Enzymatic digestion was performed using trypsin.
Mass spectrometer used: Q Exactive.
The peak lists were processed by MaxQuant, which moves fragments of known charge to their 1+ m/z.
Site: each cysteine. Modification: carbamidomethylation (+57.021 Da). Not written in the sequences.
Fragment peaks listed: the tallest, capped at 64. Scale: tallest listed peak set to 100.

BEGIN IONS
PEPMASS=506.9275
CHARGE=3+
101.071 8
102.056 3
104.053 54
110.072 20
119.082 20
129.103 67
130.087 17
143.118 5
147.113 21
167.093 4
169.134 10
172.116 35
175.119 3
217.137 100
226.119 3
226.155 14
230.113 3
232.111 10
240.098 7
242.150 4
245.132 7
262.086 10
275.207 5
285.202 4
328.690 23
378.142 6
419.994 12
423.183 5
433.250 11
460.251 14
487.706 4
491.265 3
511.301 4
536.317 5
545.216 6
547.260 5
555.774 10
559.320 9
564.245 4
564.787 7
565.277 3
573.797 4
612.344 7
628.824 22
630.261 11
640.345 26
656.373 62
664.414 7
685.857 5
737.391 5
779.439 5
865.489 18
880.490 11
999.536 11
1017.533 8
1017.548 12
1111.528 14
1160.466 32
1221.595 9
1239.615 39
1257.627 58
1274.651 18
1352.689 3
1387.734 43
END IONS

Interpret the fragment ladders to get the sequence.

The precursor sits at m/z 506.9275 with charge 3+, so the neutral mass is 1517.761 Da.

y ions, from the C-terminus, starting at water plus a proton (19.018):
y1 147.113: +128.095 = K
y2 275.207: +128.094 = K
y4 536.317: +261.110 = a gap that may be F + N (this step gives no order)
y5 664.414: +128.097 = K
y6 779.439: +115.025 = D
y7 880.490: +101.051 = T
y8 1017.548: +137.058 = H
y10 1274.651: +257.103 = a gap that may be A + W, or C(+57.02) + P, or E + Q (this step gives no order)
y11 1387.734: +113.083 = L/I
Mass difference, last y ion to MH+: 131.03 = M

Sequence with mass gaps: ML[gap 257.103]HTDK[gap 261.110]KK. Each L may be isoleucine.

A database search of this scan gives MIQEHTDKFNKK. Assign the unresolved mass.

The gap of 257.103 is QE, calculated 257.101.
The gap of 261.110 is FN, calculated 261.111.
Total: 1517.766 Da calculated, 1517.761 Da from the precursor.

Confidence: very strong, 99%
Fragment matches: 217.137 (a2) | 129.103 (y1-H2O) | 1257.627 (y10-NH3) | 104.053 (imm(M)) | 1387.734 (y11) | 628.824 (y10-H2O++) | 147.113 (y1) | 110.072 (imm(H)) | 1274.651 (y10) | 130.087 (y1-NH3) | 1017.548 (y8) | 999.536 (y8-H2O) | 880.490 (y7) | 101.071 (imm(Q)) | 664.414 (y5) | 564.787 (y9-H2O++) | 245.132 (b2) | 275.207 (y2) | 685.857 (y11-NH3++) | 779.439 (y6) | 536.317 (y4) | 242.150 (internal-IQ) | 573.797 (y9++) | 102.056 (imm(E))